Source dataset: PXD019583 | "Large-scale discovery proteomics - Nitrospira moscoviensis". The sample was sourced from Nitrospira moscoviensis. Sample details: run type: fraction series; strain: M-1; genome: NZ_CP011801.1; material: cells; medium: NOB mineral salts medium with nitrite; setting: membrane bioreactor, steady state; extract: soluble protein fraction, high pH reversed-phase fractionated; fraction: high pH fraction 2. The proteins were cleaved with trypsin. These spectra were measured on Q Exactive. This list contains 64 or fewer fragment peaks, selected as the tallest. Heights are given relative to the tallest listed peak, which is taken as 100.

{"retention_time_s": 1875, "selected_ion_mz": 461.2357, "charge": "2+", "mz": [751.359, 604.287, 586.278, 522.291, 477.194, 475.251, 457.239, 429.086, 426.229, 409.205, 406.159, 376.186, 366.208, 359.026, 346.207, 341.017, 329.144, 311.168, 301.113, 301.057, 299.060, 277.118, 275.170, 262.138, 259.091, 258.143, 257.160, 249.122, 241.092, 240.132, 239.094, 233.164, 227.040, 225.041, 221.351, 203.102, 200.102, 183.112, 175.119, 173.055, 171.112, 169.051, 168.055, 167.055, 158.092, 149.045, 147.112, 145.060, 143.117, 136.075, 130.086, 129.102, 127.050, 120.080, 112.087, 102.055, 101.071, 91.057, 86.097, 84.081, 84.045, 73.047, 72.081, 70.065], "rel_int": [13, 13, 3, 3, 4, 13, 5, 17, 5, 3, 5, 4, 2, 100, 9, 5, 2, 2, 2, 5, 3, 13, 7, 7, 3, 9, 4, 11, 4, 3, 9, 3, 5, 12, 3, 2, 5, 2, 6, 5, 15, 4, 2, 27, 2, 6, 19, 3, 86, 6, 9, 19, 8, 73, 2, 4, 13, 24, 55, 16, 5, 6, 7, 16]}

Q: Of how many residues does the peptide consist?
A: Peptide length = 8 residues.

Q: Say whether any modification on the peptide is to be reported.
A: The answer is no.

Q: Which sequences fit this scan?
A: GLFEEAQK
Confidence: 99%

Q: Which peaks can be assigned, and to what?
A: 84.05 = Imm-E-H2O; 84.08 = Imm-K-NH3; 86.10 = Imm-L/I; 101.07 = Imm-Q; 102.06 = Imm-E; 120.08 = Imm-F; 129.10 = y1-H2O+; 130.09 = y1-NH3+; 143.12 = a2+; 147.11 = y1+; 171.11 = b2+; 200.10 = int AQ; 249.12 = int FE-CO; 257.16 = y2-H2O+; 258.14 = y2-NH3+; 259.09 = int EE; 275.17 = y2+; 277.12 = int FE; 329.14 = int EAQ; 346.21 = y3+; 376.19 = y6++; 406.16 = int FEE; 457.24 = y4-H2O+; 475.25 = y4+; 477.19 = int FEEA; 586.28 = y5-H2O+; 604.29 = y5+; 751.36 = y6+

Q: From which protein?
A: Transcriptional regulatory protein ZraR (zraR, A0A0K2GHG5), residues 234 to 241.

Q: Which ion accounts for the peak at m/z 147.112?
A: m/z 147.112 corresponds to y1+, i.e. the last residue (K), charge 1+.